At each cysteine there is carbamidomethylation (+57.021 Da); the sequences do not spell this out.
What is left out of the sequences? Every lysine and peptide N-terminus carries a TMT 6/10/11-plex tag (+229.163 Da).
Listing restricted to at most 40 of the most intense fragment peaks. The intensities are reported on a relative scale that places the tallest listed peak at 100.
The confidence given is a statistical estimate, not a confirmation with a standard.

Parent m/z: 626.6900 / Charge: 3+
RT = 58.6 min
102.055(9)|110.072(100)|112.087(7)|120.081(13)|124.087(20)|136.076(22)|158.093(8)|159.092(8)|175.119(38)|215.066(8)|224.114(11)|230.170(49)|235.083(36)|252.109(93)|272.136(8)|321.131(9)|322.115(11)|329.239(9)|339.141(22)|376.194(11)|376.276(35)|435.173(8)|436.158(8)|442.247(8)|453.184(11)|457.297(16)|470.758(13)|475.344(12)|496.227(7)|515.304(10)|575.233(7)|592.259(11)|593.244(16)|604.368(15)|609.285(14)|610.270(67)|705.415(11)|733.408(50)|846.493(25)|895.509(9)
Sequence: VQFELHYQEVK
Match confidence: 99%
Mods: only the fixed ones
Theoretical neutral mass: 1877.0453 Da
Matched intensity: 44%
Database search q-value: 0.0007
Protein: Inter-alpha-trypsin inhibitor heavy chain H2 (Itih2, Q61703)
Taxon: Mus musculus
Observed mass: 1877.048 Da
Ions assigned: Imm-E (102.055); Imm-H (110.072); Imm-F (120.081); Imm-Y (136.076); whole tag (230.170); b(1) (329.239); y(1) (376.276); b(2) (457.297); y(2) (475.344); b(3) (604.368); a(4) (705.415); b(4) (733.408); b(5) (846.493); y(5) (895.509)

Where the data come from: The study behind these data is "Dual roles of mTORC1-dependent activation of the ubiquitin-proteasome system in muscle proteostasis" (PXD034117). Species sampled: Mus musculus. The peptides come from proteins digested with trypsin. These spectra were measured on Q Exactive HF.